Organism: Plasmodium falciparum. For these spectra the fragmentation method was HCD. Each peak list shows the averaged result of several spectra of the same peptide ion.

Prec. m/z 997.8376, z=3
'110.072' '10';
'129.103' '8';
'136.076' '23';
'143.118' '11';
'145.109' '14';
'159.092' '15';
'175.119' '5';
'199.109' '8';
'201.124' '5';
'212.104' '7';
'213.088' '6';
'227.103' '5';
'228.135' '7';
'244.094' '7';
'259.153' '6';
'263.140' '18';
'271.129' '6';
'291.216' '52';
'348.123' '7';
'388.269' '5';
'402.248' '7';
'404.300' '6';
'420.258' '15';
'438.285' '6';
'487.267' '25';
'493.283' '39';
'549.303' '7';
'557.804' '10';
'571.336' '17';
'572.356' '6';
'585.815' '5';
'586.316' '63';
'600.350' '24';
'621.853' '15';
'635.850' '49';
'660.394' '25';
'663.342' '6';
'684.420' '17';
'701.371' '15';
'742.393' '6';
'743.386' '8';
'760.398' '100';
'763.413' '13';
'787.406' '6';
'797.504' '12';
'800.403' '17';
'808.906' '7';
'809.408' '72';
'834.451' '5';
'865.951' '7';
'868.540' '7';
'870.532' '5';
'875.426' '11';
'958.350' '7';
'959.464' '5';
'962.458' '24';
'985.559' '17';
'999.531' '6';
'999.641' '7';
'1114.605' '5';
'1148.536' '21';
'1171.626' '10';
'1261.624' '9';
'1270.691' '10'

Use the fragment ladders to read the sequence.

Neutral mass 2990.491 Da (precursor m/z 997.8376, 3+).

y series, reading in from the C-terminus, initial value water plus a proton (19.018):
y1 291.216: +272.198 = K(+144.10)
y2 420.258: +129.042 = E
y3 549.303: +129.045 = E
y4 663.342: +114.039 = N
y5 760.398: +97.056 = P
y6 875.426: +115.028 = D
y7 962.458: +87.032 = S
y8 1148.536: +186.078 = W
y9 1261.624: +113.088 = L/I
Beyond the last y ion, up to the whole peptide (MH+): 1729.87 = a stretch of undetermined residues

b series from the N-terminal end, starting value H+ (1.007):
b1 259.153: +258.146 = N with the terminal +144.10
b3 660.394: +401.241 = perhaps E + K(+144.10) (order unknown)
b5 870.532: +210.138 = perhaps L/I + P (order unknown)
b6 985.559: +115.027 = D
b7 1114.605: +129.046 = E
b8 1171.626: +57.021 = G
b9 1270.691: +99.065 = V

From b 1270.691, y 1261.624 and the neutral mass: 460.19 = a stretch of undetermined residues

Together the steps give [+144.1021]-N[gap 401.241][gap 210.138]DEGV[gap 460.19]LWSDPNEEK[+144.1021], with each open stretch written as its mass. L = Leu or Ile.

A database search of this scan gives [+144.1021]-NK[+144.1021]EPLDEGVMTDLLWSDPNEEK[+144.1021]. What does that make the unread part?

401.241 = K[+144.1021]E (calculated 401.240)
210.138 = PL (calculated 210.137)
460.19 = MTDL (calculated 460.199)
The whole peptide comes to 2990.491 Da, against 2990.491 measured.

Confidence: high
Interpreted peaks: intact tag = 145.109 | Imm-W = 159.092 | internal EP-CO = 199.109 | internal PN = 212.104 | internal DP = 213.088 | internal EP = 227.103 | internal NE = 244.094 | b1 = 259.153 | y1 = 291.216 | internal MTD = 348.123 | y2-H2O = 402.248 | y2 = 420.258 | b6++ = 493.283 | y3 = 549.303 | b7++ = 557.804 | b8++ = 586.316 | b9++ = 635.850 | b3 = 660.394 | y4 = 663.342 | b10++ = 701.371 | y5-H2O = 742.393 | y5 = 760.398 | b12-H2O++ = 800.403 | b12++ = 809.408 | b13++ = 865.951 | b5 = 870.532 | y6 = 875.426 | y7 = 962.458 | b6 = 985.559 | b7 = 1114.605 | y8 = 1148.536 | b8 = 1171.626 | y9 = 1261.624 | b9 = 1270.691